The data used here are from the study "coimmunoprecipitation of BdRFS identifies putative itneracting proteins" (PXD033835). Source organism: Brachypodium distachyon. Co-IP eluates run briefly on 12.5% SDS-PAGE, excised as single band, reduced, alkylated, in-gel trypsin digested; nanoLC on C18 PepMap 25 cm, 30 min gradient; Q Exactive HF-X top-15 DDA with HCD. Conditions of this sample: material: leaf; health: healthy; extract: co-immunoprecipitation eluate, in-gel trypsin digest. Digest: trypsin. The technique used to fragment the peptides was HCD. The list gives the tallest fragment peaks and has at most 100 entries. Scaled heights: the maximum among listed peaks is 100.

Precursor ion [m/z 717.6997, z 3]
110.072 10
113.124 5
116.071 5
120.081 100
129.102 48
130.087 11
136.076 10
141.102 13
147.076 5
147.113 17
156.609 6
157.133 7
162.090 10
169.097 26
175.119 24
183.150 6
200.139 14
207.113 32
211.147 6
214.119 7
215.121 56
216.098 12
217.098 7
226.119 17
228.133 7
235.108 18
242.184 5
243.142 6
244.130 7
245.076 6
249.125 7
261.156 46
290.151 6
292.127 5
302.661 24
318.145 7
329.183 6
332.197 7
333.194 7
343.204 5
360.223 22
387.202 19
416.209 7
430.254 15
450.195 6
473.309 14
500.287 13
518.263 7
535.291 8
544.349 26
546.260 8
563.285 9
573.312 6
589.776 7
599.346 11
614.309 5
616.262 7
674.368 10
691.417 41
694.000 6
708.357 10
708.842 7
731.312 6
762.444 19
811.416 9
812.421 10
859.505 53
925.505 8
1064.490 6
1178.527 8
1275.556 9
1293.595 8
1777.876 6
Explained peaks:
120.081  immonium F
129.102  y1-H2O
130.087  y1-NH3
141.102  internal PA-CO
147.113  y1
169.097  internal PA
200.139  internal NI-CO
207.113  a2
214.119  internal VN
216.098  internal TN
217.098  b2-H2O
228.133  internal NI
235.108  b2
242.184  internal IK
244.130  y2-NH3
245.076  internal DE
261.156  y2
290.151  internal AFA
318.145  b3-H2O
329.183  internal TNI
332.197  internal FAL
343.204  y3-NH3
360.223  y3
387.202  internal PAFA
430.254  y8^2+
450.195  b4
473.309  y4
500.287  internal PAFAL
535.291  a5
544.349  y5
546.260  b5-NH3
563.285  b5
589.776  b10^2+
691.417  y6
762.444  y7
859.505  y8
1064.490  b9
1178.527  b10
1275.556  b11-NH3
Sequences that fit: {"FSTNIKDEENNPAFALVNK": "99%"}
Formula: C95H147N25O32 | Monoisotopic mass: 2150.0644 Da | Precursor error: +6.0 ppm | Bonds covered: 13 of 18 | Organism: Brachypodium distachyon | Observed mass: 2150.077 Da